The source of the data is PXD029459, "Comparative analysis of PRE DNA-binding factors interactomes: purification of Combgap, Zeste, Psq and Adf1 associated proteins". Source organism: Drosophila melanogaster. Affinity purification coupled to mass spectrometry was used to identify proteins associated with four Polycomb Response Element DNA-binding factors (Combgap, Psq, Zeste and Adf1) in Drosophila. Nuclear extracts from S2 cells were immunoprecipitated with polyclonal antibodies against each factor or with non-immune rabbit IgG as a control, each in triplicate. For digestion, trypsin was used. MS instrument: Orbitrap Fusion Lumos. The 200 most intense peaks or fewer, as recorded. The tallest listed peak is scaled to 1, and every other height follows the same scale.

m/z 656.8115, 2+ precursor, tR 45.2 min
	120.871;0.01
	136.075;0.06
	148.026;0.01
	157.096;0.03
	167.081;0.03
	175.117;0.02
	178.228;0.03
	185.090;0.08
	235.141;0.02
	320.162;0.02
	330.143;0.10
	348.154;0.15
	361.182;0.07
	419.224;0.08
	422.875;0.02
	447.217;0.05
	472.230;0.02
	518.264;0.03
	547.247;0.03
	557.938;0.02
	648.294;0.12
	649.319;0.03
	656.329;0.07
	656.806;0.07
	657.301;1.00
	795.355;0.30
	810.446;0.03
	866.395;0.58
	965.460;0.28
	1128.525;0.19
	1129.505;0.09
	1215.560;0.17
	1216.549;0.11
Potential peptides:
  PSYVAFTADGER	confident, 99%
Chemical formula: C58H85N15O20; Cleavages seen: 9 of 11; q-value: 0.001; From protein: Endoplasmic reticulum chaperone BiP (Hsc70-3, P29844); Protein's organism: Drosophila melanogaster; Observed mass: 1311.608 Da
Peak annotations: 175.117 (y1), 361.182 (y3), 547.247 (y5), 648.294 (y6), 795.355 (y7), 866.395 (y8), 965.460 (y9), 1128.525 (y10), 1215.560 (y11), 185.090 (b2), 348.154 (b3), 447.217 (b4), 518.264 (b5), 167.081 (b2-18), 330.143 (b3-18), 157.096 (a2), 320.162 (a3), 419.224 (a4), 656.806 (precursor^2), 136.075 (immonium Y)